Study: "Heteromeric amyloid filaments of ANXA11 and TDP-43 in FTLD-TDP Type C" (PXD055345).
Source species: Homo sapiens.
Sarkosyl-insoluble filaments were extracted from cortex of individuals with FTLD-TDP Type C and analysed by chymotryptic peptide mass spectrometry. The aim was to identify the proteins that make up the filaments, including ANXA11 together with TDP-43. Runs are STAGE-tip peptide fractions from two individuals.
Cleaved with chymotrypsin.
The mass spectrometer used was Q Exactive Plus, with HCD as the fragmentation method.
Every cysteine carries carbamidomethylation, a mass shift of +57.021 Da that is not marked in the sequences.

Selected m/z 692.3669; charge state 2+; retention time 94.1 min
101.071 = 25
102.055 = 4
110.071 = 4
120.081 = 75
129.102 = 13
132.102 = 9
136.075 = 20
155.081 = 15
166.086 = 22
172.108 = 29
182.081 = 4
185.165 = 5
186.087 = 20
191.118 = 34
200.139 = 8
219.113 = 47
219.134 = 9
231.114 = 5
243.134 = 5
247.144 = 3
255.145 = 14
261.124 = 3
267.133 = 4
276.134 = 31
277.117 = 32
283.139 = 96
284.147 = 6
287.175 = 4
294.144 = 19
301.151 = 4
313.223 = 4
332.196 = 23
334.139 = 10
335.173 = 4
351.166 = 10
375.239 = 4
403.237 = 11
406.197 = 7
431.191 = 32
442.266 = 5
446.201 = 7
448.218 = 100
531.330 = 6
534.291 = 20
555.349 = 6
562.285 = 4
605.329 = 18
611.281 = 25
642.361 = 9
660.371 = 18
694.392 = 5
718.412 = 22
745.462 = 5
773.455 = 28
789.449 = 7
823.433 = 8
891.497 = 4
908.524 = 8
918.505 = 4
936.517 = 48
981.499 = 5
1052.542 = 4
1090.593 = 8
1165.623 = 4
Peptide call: FALAKELYPGQF
Estimated probability: 0.99
PTMs: none
Formula: C68H98N14O17
Calculated monoisotopic mass: 1382.7234 Da
Precursor error: -3.0 ppm
Explained intensity: 82%
Bond coverage: 10 of 11
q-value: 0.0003
Protein: NAD-dependent protein deacetylase sirtuin-2 (SIRT2, Q8IXJ6)
Neutral mass: 1382.719 Da
Stretches of unproven order: F1-A2
Fragment assignments:
imm(Q)	101.071
imm(E)	102.055
imm(F)	120.081
imm(Y)	136.075
int(PG)	155.081
y1	166.086
int(GQ)	186.087
a2	191.118
int(AK)	200.139
b2	219.113
int(EL)	243.134
int(YP)	261.124
y2-H2O	276.134
y2-NH3	277.117
int(PGQ)	283.139
y2	294.144
int(LAK)	313.223
b3	332.196
y3-NH3	334.139
y3	351.166
a4	375.239
b4	403.237
int(ELY)	406.197
y4-NH3	431.191
int(LAKE)	442.266
int(YPGQ)	446.201
y4	448.218
b5	531.330
int(KELY)	534.291
y5	611.281
b6-H2O	642.361
b6	660.371
a7	745.462
b7	773.455
a8	908.524
b8-H2O	918.505
b8	936.517
y8	981.499
y9	1052.542
b10	1090.593
y10	1165.623